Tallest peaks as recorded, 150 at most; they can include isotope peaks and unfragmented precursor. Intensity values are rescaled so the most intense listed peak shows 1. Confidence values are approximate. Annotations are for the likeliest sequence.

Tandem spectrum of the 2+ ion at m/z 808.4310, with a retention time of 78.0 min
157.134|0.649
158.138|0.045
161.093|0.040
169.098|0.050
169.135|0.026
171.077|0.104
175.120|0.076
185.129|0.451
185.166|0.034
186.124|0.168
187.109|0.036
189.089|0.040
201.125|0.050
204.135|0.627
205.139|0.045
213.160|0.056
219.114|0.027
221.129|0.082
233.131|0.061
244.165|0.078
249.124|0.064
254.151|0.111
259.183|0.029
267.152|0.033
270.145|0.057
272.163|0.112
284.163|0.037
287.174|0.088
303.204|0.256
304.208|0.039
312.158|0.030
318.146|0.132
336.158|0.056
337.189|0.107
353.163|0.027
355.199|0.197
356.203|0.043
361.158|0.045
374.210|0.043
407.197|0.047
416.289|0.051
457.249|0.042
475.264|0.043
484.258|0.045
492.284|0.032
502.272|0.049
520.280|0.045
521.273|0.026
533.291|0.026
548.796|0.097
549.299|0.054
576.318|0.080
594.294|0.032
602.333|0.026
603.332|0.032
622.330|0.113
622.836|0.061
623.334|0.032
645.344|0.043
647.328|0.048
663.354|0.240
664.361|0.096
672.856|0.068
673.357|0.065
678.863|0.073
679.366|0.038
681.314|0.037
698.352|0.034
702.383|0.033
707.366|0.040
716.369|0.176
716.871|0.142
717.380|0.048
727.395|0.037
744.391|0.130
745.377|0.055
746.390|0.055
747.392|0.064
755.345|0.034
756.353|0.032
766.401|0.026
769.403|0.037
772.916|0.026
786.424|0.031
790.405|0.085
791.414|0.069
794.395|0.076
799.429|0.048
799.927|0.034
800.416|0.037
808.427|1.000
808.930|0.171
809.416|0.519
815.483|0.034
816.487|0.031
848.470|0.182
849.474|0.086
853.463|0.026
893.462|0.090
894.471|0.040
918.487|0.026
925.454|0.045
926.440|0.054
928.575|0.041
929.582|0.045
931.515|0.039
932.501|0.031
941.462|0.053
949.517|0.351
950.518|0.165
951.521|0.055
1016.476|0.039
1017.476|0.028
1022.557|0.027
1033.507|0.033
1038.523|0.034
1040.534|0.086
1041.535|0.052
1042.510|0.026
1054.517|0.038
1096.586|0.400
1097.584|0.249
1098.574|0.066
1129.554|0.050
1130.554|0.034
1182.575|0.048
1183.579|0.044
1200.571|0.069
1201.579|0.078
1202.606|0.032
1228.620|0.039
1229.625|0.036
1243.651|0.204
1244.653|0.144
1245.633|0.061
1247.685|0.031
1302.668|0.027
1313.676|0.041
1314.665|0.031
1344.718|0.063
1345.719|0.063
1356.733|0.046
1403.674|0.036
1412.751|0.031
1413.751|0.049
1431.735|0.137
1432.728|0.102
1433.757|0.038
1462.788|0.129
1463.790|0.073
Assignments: 204.135 (y2 +GK), 303.204 (y3 +V), 416.289 (y4 +I), 576.318 (y5 +C[+57.0215]), 663.354 (y6 +S), 848.470 (y7 +K[+57.0215]), 949.517 (y8 +T), 475.264 (y8++), 1096.586 (y9 +F), 548.796 (y9++), 1243.651 (y10 +F), 622.330 (y10++), 1344.718 (y11 +T), 672.856 (y11++), 1431.735 (y12 +S), 716.369 (y12++), 772.916 (y13++ +L), 185.129 (b2 +AL), 272.163 (b3 +S), 520.280 (b5 +TF), 1040.534 (b9), 1200.571 (b10 +C[+57.0215]), 1313.676 (b11 +I), 1412.751 (b12 +V), 186.124 (y2-H2O), 187.109 (y2-NH3), 645.344 (y6-H2O), 931.515 (y8-H2O), 932.501 (y8-NH3), 707.366 (y12-H2O++), 254.151 (b3-H2O), 355.199 (b4-H2O), 502.272 (b5-H2O), 1182.575 (b10-H2O), 698.352 (b12-NH3++), 157.134 (a2), 244.165 (a3), 492.284 (a5), 799.429 (parent-H2O++), 808.427 (parent++), 161.093 (internal ST-CO), 171.077 (internal ST-H2O), 185.166 (internal IV-CO), 189.089 (internal ST), 201.125 (internal LS), 213.160 (internal IV), 221.129 (internal TF-CO), 249.124 (internal TF), 287.174 (internal TK[+57.0215]), 318.146 (internal STF-H2O), 336.158 (internal STF), 361.158 (internal SC[+57.0215]I), 521.273 (internal FTK[+57.0215]S), 158.138 (a2 isotope), 205.139 (y2 isotope), 304.208 (y3 isotope), 356.203 (b4-H2O isotope), 549.299 (y9++ isotope), 622.836 (y10++ isotope), 623.334 (y10++ 2nd isotope), 664.361 (y6 isotope), 673.357 (y11++ isotope), 716.871 (y12++ isotope), 717.380 (y12++ 2nd isotope), 799.927 (parent-H2O++ isotope), 808.930 (parent++ isotope), 849.474 (y7 isotope), 950.518 (y8 isotope), 951.521 (y8 2nd isotope), 1041.535 (b9 isotope), 1097.584 (y9 isotope), 1183.579 (b10-H2O isotope), 1201.579 (b10 isotope), 1244.653 (y10 isotope), 1345.719 (y11 isotope), 1413.751 (b12 isotope), 1432.728 (y12 isotope)
Putative peptide: ALSTFFTK[+57.0215]SC[+57.0215]IVGK [very likely, 90%]
Mods: carbamidomethylation on K8 and carbamidomethylation on C10
Chemical formula: C73H118N18O21S
Matched intensity: 71%
Bonds covered: 12 of 13
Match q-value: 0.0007
Protein match: Transferrin (692564, O97158)
Position in protein: 172-185
Organism: Bombyx mori
Residues the ladder does not order: G13-K14

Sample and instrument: The biological material was derived from Bombyx mori. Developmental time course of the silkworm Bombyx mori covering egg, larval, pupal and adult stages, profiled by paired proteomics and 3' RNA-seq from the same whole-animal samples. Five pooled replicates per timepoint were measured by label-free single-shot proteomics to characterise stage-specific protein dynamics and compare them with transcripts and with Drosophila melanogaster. Recorded for this sample: material: whole animal; time: pupa, day 3 post-pupation; stage: pupa. Protein digestion was performed with trypsin. Acquired on Orbitrap Exploris 480 with HCD.